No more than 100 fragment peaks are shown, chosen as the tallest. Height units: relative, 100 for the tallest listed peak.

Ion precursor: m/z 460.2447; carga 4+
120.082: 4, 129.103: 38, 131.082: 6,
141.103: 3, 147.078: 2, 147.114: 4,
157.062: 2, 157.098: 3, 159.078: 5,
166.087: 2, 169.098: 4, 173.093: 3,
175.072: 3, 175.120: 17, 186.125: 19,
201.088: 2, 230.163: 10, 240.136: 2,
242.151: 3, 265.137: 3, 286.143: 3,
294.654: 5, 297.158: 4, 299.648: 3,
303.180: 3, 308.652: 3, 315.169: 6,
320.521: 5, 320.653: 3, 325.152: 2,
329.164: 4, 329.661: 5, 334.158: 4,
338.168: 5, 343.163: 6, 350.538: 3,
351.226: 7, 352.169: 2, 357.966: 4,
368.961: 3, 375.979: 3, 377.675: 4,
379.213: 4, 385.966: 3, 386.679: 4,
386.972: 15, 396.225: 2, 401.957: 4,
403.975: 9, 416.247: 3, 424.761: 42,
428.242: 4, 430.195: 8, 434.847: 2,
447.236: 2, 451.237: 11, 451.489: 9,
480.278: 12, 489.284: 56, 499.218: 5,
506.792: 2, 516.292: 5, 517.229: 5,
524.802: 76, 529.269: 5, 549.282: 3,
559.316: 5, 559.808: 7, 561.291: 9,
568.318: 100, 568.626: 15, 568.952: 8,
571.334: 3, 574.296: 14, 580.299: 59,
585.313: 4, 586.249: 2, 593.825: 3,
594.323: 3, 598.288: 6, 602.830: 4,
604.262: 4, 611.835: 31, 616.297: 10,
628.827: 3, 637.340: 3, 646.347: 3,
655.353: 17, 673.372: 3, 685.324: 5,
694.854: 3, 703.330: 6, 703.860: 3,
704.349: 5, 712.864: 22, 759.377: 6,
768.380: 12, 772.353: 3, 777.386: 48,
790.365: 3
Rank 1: VGKEDSSSAEFLEKRR, 99%
PTMs: none; Molecular formula: C77H128N24O28; Monoisotopic mass: 1836.9330 Da; Mass error: +9.1 ppm; Intensity explained: 77%; Bonds covered: 13 of 15; Organism: Homo sapiens; Neutral mass: 1836.950 Da
Marked peaks: 120.082 immonium F, 129.103 a2, 131.082 internal SA-CO, 147.078 internal SS-CO, 157.062 internal SS-H2O, 157.098 b2, 159.078 internal SA, 173.093 internal AE-CO, 175.072 internal SS, 175.120 y1, 186.125 internal GK, 201.088 internal AE, 230.163 y3^2, 265.137 b5^2, 297.158 internal GKE-H2O, 299.648 b6-H2O^2, 308.652 b6^2, 315.169 internal GKE, 343.163 b7-H2O^2, 351.226 y5^2, 352.169 b7^2, 379.213 y9^3, 386.679 b8-H2O^2, 396.225 b4-H2O, 416.247 y6-NH3^2, 424.761 y6^2, 430.195 internal GKED, 480.278 y7-H2O^2, 489.284 y7^2, 516.292 y8-NH3^2, 524.802 y8^2, 529.269 b5, 559.316 y9-H2O^2, 559.808 y9-NH3^2, 561.291 y14^3, 568.318 y9^2, 571.334 y4-NH3, 580.299 y15^3, 598.288 b6-H2O, 602.830 y10-H2O^2, 611.835 y10^2, 616.297 b6, 646.347 y11-H2O^2, 655.353 y11^2, 685.324 b7-H2O, 703.330 b7, 703.860 y12-H2O^2, 704.349 y12-NH3^2, 712.864 y12^2, 768.380 y13-H2O^2, 772.353 b8-H2O, 777.386 y13^2, 790.365 b8

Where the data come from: The sample under study is from Homo sapiens. Proteins were subjected to digestion with trypsin. How were the ions fragmented? By HCD.